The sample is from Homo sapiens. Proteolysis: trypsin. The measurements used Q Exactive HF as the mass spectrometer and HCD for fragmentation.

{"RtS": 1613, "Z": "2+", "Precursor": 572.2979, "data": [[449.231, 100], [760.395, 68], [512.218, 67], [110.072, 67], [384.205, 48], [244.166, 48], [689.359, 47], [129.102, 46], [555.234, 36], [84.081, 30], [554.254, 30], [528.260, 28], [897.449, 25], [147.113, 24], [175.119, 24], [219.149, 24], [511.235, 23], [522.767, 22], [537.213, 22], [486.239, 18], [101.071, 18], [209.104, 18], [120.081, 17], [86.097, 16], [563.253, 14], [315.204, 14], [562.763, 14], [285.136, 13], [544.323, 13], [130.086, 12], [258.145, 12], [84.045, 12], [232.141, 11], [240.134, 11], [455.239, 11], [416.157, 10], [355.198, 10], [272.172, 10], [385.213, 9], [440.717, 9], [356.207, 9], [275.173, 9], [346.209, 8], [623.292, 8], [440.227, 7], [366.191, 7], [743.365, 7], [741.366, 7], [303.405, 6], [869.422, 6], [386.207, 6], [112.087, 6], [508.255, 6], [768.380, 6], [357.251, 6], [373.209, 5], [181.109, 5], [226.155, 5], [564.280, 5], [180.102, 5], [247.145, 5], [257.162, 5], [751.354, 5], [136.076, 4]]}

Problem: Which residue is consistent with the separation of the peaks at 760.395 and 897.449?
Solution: Gap: 137.054 | Match: histidine (H) | Residue mass: 137.059

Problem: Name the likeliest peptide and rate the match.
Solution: VFHAGTQQQK
Certainty: 0.99
Close rivals: -

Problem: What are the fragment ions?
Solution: 84.045 [Imm-Q-NH3], 84.081 [Imm-K-NH3], 101.071 [Imm-Q], 110.072 [Imm-H], 120.081 [Imm-F], 129.102 [y(1)-H2O], 130.086 [y(1)-NH3], 147.113 [y(1)], 181.109 [int HA-CO], 209.104 [int HA], 219.149 [a(2)], 247.145 [b(2)], 257.162 [y(2)-H2O], 258.145 [y(2)-NH3], 275.173 [y(2)], 285.136 [int FH], 356.207 [a(3)], 366.191 [b(3)-H2O], 384.205 [b(3)], 386.207 [y(3)-NH3], 440.227 [y(8)-H2O++], 440.717 [y(8)-NH3++], 449.231 [y(8)++], 455.239 [b(4)], 522.767 [y(9)++], 689.359 [y(6)], 741.366 [b(7)], 743.365 [y(7)-NH3], 760.395 [y(7)], 869.422 [b(8)], 897.449 [y(8)]

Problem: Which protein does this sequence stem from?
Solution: Ubinuclein-1 (UBN1, Q9NPG3), residues 806 to 815.

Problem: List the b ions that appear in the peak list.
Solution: b2, b3, b4, b7 and b8.

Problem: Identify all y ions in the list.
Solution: y1, y2, y6, y7, y8 and y9.